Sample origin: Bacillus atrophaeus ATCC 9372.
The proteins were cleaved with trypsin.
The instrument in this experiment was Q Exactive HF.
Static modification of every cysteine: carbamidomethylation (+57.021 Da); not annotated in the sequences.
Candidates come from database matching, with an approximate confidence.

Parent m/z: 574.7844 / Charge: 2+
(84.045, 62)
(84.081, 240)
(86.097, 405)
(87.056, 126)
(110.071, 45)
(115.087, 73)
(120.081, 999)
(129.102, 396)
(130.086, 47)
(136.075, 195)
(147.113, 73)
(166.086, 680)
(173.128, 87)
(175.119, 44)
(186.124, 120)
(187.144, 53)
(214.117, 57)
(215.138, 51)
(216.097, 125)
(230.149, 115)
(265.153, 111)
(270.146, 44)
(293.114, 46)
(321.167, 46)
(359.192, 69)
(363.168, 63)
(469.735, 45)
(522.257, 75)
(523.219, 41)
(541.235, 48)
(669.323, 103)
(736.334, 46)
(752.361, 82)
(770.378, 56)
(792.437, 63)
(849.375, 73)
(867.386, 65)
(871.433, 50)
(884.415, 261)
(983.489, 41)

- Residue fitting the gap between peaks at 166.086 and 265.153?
  Spacing 99.067 -> valine (V), residue mass 99.068.

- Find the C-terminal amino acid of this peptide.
  Phenylalanine [F].

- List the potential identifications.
  TKEYFTNVF, 99%

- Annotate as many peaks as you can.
  imm E-H2O 84.045, imm K-NH3 84.081, imm N 87.056, imm F 120.081, imm Y 136.075, y1 166.086, internal NV-CO 186.124, internal NV 214.117, internal TN 216.097, b2 230.149, y2 265.153, internal EY 293.114, b3 359.192, internal FTN 363.168, b4 522.257, b5 669.323, b6-H2O 752.361, b6 770.378, b7-NH3 867.386, b7 884.415, b8 983.489

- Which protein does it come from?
  Cysteine desulfurase (BATR1942_14260, A0ABM5M154), residues 398 to 406.